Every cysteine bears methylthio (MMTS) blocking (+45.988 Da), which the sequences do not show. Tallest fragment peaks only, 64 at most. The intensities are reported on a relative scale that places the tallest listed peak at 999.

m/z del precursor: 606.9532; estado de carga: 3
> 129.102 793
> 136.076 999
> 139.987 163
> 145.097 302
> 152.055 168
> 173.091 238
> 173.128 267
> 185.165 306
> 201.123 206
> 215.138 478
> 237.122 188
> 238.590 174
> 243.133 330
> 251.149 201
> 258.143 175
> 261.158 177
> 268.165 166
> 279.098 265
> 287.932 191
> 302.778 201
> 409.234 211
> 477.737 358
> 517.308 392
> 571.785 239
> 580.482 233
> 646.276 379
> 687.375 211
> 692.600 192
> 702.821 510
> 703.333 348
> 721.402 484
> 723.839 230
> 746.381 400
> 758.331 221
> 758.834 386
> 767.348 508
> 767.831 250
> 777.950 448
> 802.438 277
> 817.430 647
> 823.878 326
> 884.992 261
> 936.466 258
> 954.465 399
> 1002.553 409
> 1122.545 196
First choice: ATIELCSTHANDASALR - almost certain
Modified residues: only the fixed ones
Calculated monoisotopic mass: 1817.8400 Da
Error: -1.2 ppm
Explained intensity: 39%
Backbone bonds with an ion: 9 of 16
Protein match: Exportin-2 (CSE1L, P55060)
Peak annotations: 517.308 = y5; 746.381 = y7; 817.430 = y8; 954.465 = y9; 477.737 = y9^2; 571.785 = y11^2; 646.276 = y12^2; 702.821 = y13^2; 767.348 = y14^2; 823.878 = y15^2; 173.091 = b2; 936.466 = y9-18; 758.331 = y14-18^2; 758.834 = y14-17^2; 268.165 = b3-18; 145.097 = a2

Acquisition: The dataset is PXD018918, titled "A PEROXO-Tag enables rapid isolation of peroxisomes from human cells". Sample: Homo sapiens. The study introduces a peroxisome-targeted 3XHA epitope tag (PEROXO-Tag) and an anti-HA immunoprecipitation workflow for rapid isolation of peroxisomes from HEK293T cells, characterised by proteomics. Conditions of this sample: strain: HEK293T; material: whole-cell lysate; extract: none (whole-cell digest); pool: Control-PEROXO and HA-PEROXO cells combined, high pH fractionated. Peptides were produced with trypsin as the protease. The measurements were made on Q Exactive HF-X.